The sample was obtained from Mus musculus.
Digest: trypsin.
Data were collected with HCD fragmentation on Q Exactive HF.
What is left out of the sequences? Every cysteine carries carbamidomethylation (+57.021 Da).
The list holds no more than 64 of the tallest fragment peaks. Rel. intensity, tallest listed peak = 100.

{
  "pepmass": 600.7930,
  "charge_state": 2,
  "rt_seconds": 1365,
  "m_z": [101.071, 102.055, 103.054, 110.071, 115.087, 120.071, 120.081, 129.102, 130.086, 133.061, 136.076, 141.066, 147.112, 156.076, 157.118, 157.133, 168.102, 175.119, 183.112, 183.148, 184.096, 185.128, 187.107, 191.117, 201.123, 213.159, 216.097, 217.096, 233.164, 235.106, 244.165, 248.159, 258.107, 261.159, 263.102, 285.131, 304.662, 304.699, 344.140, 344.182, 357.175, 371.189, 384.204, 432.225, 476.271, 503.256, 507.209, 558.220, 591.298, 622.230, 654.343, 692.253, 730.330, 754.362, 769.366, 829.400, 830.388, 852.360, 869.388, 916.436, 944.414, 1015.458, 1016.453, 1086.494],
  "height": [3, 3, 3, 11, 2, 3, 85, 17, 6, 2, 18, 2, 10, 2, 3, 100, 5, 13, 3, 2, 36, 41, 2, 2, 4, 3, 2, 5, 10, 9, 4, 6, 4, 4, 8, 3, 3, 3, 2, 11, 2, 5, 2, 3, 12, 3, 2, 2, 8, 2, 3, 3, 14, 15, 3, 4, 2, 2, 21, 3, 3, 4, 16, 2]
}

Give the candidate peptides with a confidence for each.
{"ALFDYDK(+100.02)TK": "near certain"}

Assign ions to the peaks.
y1 at 147.112 | y2 at 248.159 | y3 at 476.271 | y4 at 591.298 | y5 at 754.362 | y6 at 869.388 | y7 at 1016.453 | b2 at 185.128 | y1-H2O at 129.102 | y1-NH3 at 130.086 | y6-NH3 at 852.360 | a2 at 157.133 | internal-LF-CO at 233.164 | internal-FD-CO at 235.106 | internal-LF at 261.159 | internal-FD at 263.102 | internal-YDK(+100.02) at 507.209 | internal-DYDK(+100.02) at 622.230 | imm(F) at 120.081 | imm(Y) at 136.076